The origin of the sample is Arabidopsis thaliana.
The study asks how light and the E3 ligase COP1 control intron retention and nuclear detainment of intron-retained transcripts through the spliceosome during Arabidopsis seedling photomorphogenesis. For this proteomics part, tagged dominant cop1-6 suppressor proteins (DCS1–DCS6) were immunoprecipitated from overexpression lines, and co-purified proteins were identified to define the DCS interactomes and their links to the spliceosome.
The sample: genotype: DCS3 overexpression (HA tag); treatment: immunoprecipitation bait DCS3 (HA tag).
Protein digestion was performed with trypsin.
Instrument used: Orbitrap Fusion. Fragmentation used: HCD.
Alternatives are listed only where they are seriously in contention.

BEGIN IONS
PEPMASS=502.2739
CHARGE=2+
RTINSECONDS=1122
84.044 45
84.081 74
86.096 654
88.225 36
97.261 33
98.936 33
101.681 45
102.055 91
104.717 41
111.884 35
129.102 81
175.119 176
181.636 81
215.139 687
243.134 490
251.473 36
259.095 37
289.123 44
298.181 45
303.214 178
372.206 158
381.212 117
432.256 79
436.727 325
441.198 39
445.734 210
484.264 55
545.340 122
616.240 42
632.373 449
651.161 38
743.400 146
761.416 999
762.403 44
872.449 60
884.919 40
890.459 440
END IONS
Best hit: LEESLEKR
Probability correct: 99%
Modified residues: none
Monoisotopic mass: 1002.5346 Da
Mass error: -1.3 ppm
Intensity explained: 88%
Bond coverage: 7 of 7
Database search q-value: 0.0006
Observed mass: 1002.533 Da
What each peak is:
84.044	Imm-E-H2O
84.081	Imm-K-NH3
86.096	Imm-L/I
102.055	Imm-E
175.119	y1
215.139	a2
243.134	b2
303.214	y2
372.206	y6-H2O^2+
381.212	y6^2+
432.256	y3
436.727	y7-H2O^2+
441.198	b4-H2O
445.734	y7^2+
545.340	y4
632.373	y5
743.400	y6-H2O
761.416	y6
872.449	y7-H2O
890.459	y7